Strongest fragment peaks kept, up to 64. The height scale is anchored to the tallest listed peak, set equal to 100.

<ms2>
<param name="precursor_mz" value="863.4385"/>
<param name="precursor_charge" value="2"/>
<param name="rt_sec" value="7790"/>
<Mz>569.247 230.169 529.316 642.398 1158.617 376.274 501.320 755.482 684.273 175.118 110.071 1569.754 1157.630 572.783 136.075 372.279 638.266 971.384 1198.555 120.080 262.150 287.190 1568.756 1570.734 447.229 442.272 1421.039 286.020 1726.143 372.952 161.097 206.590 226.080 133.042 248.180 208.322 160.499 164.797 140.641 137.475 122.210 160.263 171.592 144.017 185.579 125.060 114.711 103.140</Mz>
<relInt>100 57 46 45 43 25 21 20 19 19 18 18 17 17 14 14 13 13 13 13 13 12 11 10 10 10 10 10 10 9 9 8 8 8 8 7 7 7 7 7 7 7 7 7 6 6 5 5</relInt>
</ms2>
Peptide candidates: {"[+229.1629]-GLELIASEN[+0.9840]FC[+57.0215]SR": 0.99}
Mods: a TMT 6/10/11-plex tag on the N-terminus, deamidation on N9 and carbamidomethylation on C11
Molecular formula: C71[13C]4H121N18[15N]O25S
Calculated monoisotopic mass: 1724.8606 Da
Mass error: +1.1 ppm
Share of listed intensity explained: 51%
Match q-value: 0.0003
Taxon: Felis catus
Marked peaks: 569.247 = y4; 230.169 = tag ion; 529.316 = b3; 642.398 = b4; 501.320 = a3; 755.482 = b5; 684.273 = y5; 175.118 = y1; 372.279 = a2; 971.384 = y8; 120.080 = immonium F; 262.150 = y2; 287.190 = b1; 133.042 = immonium C(cam)

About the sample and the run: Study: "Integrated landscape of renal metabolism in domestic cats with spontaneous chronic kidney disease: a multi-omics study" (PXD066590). Sample source (organism): Felis catus. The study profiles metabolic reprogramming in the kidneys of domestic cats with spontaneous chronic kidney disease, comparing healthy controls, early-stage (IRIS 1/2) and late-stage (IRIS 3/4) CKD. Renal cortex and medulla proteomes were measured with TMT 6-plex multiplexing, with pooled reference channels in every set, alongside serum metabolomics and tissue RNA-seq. Sample details: material: kidney cortex. Peptides were generated by digestion with trypsin. Instrument for these spectra: Orbitrap Fusion Lumos.